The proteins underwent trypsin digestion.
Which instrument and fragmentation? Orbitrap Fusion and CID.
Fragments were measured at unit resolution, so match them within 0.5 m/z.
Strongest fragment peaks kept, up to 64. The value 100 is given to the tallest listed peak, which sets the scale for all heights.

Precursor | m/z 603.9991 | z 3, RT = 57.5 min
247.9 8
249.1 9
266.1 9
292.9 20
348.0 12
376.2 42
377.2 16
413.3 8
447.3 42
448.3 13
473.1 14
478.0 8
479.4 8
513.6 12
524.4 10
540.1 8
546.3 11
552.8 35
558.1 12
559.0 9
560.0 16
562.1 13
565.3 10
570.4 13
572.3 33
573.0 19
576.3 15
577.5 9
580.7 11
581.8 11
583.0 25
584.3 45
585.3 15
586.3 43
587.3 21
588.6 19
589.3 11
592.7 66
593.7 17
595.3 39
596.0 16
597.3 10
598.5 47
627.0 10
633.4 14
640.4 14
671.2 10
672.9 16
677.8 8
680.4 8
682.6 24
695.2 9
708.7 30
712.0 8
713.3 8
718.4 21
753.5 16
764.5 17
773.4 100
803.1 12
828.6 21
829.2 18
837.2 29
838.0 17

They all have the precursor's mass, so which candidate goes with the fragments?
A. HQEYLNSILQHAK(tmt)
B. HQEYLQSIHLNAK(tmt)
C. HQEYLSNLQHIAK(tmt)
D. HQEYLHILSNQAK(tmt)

A. Matches among the b and y ions: 16 for A, 11 for B, 13 for C and 11 for D.

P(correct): 0.99
Fragment assignments: y11++ = 773.4, y3 = 584.3, y2 = 447.3, y1 = 376.2, y10++ = 708.7, y12++ = 837.2, b11++ = 682.6, y3 13C = 585.3, y8++ = 570.4, y2 13C = 448.3, y7++ = 513.6, b4 = 558.1, b5 = 671.2, y9++ = 627.0, b2 = 266.1, b2-NH3 = 249.1, b4-H2O = 540.1